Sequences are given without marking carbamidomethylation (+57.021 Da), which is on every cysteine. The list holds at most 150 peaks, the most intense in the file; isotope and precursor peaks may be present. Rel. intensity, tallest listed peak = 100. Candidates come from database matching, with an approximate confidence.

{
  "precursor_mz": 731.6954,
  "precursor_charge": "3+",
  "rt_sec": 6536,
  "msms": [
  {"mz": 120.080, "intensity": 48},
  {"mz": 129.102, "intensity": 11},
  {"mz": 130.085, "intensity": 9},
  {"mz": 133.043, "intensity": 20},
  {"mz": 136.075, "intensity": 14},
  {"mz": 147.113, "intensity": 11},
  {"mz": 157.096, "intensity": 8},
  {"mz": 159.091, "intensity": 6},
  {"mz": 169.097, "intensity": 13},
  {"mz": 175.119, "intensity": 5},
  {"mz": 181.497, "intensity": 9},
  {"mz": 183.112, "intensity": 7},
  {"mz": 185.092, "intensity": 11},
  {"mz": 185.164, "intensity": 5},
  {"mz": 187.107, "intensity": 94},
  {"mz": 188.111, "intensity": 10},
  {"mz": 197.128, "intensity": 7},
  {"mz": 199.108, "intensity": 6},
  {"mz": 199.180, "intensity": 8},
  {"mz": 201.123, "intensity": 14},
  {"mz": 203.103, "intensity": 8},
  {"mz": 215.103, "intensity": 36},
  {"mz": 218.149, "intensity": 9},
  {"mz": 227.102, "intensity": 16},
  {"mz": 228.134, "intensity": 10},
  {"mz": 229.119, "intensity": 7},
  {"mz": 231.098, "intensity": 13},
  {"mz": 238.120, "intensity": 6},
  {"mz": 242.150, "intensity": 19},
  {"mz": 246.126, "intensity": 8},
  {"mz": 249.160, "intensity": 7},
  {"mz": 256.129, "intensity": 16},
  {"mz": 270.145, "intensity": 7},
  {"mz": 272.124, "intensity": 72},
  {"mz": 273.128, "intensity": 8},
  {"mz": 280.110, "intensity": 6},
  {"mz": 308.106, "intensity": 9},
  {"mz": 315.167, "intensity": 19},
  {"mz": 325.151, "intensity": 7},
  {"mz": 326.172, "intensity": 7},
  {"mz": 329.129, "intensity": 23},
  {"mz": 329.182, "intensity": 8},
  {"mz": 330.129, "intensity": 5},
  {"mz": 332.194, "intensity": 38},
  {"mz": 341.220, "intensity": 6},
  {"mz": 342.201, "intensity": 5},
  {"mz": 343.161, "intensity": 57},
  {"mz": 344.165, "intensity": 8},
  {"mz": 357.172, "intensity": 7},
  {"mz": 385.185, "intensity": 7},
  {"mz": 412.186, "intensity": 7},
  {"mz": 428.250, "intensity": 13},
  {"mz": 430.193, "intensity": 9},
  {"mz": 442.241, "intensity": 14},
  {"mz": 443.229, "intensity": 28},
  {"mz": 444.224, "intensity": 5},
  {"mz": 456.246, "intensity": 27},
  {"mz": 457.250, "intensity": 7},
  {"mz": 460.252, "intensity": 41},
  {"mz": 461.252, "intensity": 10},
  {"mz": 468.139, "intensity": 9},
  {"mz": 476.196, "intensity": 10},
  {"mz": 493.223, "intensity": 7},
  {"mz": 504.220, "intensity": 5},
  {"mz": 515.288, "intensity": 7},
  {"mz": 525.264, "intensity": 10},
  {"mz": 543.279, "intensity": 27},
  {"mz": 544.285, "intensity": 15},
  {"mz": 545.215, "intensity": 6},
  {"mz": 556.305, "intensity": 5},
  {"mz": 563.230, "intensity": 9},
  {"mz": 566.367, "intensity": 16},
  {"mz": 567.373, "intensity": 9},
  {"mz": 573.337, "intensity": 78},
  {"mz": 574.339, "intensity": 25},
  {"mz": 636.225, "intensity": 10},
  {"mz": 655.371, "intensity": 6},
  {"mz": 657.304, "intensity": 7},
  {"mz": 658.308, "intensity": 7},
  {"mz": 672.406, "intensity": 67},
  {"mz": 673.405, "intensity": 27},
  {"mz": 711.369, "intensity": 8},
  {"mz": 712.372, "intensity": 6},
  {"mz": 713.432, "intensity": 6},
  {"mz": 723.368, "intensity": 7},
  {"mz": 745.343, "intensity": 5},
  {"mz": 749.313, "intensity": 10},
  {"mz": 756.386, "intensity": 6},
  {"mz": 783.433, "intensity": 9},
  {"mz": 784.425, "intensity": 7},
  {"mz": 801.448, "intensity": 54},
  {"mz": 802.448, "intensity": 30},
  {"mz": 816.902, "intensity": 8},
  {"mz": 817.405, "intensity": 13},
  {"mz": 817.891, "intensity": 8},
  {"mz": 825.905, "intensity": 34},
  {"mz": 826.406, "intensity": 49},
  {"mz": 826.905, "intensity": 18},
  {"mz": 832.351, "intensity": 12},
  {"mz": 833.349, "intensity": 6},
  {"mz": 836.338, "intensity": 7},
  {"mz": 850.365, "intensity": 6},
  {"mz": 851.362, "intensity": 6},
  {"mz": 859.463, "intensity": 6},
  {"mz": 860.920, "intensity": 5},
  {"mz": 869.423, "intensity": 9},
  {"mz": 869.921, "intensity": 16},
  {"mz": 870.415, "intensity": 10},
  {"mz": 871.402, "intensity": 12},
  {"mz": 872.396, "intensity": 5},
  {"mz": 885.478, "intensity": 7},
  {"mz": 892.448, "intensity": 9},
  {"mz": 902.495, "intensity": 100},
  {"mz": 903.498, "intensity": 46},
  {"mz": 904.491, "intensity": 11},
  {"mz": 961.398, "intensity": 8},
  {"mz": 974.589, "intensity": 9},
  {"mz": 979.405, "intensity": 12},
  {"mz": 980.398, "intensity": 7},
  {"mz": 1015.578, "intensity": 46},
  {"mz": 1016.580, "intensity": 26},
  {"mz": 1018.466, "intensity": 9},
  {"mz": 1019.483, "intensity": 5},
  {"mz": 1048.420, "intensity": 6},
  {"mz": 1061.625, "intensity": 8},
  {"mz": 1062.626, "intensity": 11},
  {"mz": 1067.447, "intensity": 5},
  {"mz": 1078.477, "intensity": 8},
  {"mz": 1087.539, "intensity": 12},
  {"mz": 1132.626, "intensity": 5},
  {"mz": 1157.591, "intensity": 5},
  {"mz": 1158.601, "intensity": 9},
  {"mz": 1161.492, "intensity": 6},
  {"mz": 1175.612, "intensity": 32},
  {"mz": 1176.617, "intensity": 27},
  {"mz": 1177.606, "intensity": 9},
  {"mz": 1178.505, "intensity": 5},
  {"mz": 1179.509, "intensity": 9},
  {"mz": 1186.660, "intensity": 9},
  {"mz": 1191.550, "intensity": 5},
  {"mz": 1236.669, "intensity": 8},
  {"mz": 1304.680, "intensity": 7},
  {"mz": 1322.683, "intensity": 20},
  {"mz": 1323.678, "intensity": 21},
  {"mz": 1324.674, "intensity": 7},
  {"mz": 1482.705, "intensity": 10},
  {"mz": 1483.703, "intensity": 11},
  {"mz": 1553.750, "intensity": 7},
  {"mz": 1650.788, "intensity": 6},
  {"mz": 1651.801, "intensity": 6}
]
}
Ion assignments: y8 (902.495); a2 (187.107); y5 (573.337); b3 (272.124); y6 (672.406); b4 (343.161); y7 (801.448); y14^2 isotope (826.406); F immonium (120.080); y8 isotope (903.498); y9 (1015.578); y4 (460.252); y3 (332.194); b2 (215.103); y14^2 (825.905); y10 (1175.612); y7 isotope (802.448); y4-NH3 (443.229); b6 (543.279); b5 (456.246); y10 isotope (1176.617); y6 isotope (673.405); y9 isotope (1016.580); y5 isotope (574.339); int PAC (329.129); y11 isotope (1323.678); y11 (1322.683); C(cam) immonium (133.043); y3-NH3 (315.167); int LQ (242.150); y14^2 2nd isotope (826.905); y15^2 isotope (869.921); int SPA (256.129); b6 isotope (544.285); y4-H2O (442.241); y2-NH3 (201.123); int TE (231.098); y14-H2O^2 isotope (817.405); a5 (428.250); int PA (169.097); b9 (871.402); y12 isotope (1483.703); y1-H2O (129.102); int SP (185.092); y1 (147.113); y4 isotope (461.252); int PACFC (636.225); y12 (1482.705); int PACF (476.196); int VGA (228.134); int PACFCL (749.313); y15^2 2nd isotope (870.415); b6-H2O (525.264); a2 isotope (188.111); int CFC (468.139); y2 (218.149); y15^2 (869.423); b10 (1018.466); y7-H2O (783.433); int CF (308.106); y1-NH3 (130.085); int GALS (329.182); b3 isotope (273.128); int TE-CO (203.103); b4 isotope (344.165); b8 (711.369); int VG (157.096); y14-H2O^2 (816.902); y11-H2O (1304.680); int EV (229.119); b5 isotope (457.250); y13 (1553.750); b4-H2O (325.151); y7-NH3 (784.425); y11 2nd isotope (1324.674); int VLQ (341.220); b8 isotope (712.372); y14 isotope (1651.801); int CF-CO (280.110); int SPA-H2O (238.120); y14 (1650.788); int PAC isotope (330.129); y5-NH3 (556.305); b11 (1178.505); y10-H2O (1157.591); int EVL (342.201)
Interpretation: DVGALSPACFCLTEVLQNAK (99%)
Theoretical neutral mass: 2192.0606 Da | Precursor error: +1.7 ppm | Explained intensity: 78% | Protein's organism: Toxoplasma gondii | Neutral mass: 2192.064 Da

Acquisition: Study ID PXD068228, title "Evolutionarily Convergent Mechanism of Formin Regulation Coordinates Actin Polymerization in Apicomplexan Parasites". The biological source of the sample is Toxoplasma gondii ME49. The sample: strain: ME49; extract: in-gel tryptic digest. The proteins had been digested by trypsin. Acquired on Orbitrap Eclipse.